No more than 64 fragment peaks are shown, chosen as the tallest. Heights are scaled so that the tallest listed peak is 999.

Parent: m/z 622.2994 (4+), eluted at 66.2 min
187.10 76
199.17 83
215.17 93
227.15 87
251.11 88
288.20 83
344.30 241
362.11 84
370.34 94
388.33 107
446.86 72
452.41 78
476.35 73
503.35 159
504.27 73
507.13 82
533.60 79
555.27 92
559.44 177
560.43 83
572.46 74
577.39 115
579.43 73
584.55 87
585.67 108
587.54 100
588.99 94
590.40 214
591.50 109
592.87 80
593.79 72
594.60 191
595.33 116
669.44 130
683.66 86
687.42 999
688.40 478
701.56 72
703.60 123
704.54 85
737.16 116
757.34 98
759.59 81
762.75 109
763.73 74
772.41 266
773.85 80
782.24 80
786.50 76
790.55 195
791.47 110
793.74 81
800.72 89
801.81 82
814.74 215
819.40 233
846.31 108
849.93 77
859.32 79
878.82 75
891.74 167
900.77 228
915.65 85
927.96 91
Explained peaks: b3 (288.20) | y4-H2O (370.34) | y4 (388.33) | y9++ (476.35) | y5 (503.35) | y5 iso1 (504.27) | y6-H2O (572.46) | y6 (590.40) | y6 iso1 (591.50) | y7-H2O (669.44) | y7 (687.42) | y7 iso1 (688.40) | y22+++ (772.41) | b16++ (849.93) | b17++ (900.77)
Top hit: ATDFVVPGPGKVEISYTPSDGSPK, carrying a calcium ion in place of two protons (+37.947 Da) at an undetermined site (probable)
Protein match: Isocitrate dehydrogenase [NADP] (JEQ12_009796, A0A836D776)
Protein's organism: Ovis aries
Neutral mass: 2485.168 Da

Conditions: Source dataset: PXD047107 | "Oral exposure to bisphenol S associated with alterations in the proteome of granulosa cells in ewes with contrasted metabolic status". Derived from Ovis aries. The protein sample was treated with trypsin for digestion. Note that the instrument was LTQ Orbitrap Velos. Fragment tolerance: 0.5 m/z.